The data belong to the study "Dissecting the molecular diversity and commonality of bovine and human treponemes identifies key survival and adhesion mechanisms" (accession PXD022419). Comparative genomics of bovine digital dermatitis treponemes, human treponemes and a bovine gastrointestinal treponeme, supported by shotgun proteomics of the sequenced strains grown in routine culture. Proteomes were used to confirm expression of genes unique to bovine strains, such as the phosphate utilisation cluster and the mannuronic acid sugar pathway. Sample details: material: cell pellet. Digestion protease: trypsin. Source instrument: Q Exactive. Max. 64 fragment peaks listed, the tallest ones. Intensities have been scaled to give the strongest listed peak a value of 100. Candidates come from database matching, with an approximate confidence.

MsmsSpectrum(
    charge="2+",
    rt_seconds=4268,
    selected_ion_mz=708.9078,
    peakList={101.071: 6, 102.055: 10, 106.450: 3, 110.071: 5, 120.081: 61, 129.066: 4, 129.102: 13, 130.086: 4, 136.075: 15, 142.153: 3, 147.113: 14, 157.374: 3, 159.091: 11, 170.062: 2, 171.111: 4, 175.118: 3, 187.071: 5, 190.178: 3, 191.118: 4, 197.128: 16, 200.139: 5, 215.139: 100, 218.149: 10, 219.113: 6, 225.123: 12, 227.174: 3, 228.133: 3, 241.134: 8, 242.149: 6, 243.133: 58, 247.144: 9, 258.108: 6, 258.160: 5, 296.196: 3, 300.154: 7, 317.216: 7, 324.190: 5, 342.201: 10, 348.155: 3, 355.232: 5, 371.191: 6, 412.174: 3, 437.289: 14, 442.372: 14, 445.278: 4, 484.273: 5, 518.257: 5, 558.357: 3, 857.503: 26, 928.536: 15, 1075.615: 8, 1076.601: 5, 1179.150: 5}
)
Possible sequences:
* ELVFAGELLQVAK (0.99)
Mods: none
Formula: C66H109N15O19
Calculated monoisotopic mass: 1415.8024 Da
Precursor error: -1.0 ppm
Share of listed intensity explained: 77%
Bonds covered: 9 of 12
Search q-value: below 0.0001
Stretches of unproven order: E1-L2, G6-L8
Assigned peaks: 147.113 (y1 +K), 218.149 (y2 +A), 317.216 (y3 +V), 445.278 (y4 +Q), 558.357 (y5 +L), 857.503 (y8 +GEL), 928.536 (y9 +A), 1075.615 (y10 +F), 243.133 (b2 +EL), 342.201 (b3 +V), 129.102 (y1-H2O), 130.086 (y1-NH3), 200.139 (y2-H2O), 225.123 (b2-H2O), 324.190 (b3-H2O), 102.055 (a1), 215.139 (a2), 129.066 (AG internal), 171.111 (VA internal), 187.071 (GE internal), 191.118 (FA-CO internal), 219.113 (FA internal), 227.174 (LL internal), 228.133 (QV internal), 242.149 (LQ internal), 247.144 (VF internal), 258.108 (AGE internal), 300.154 (GEL internal), 355.232 (LLQ internal), 371.191 (AGEL internal), 484.273 (ELLQ internal), 101.071 (Q immonium), 120.081 (F immonium)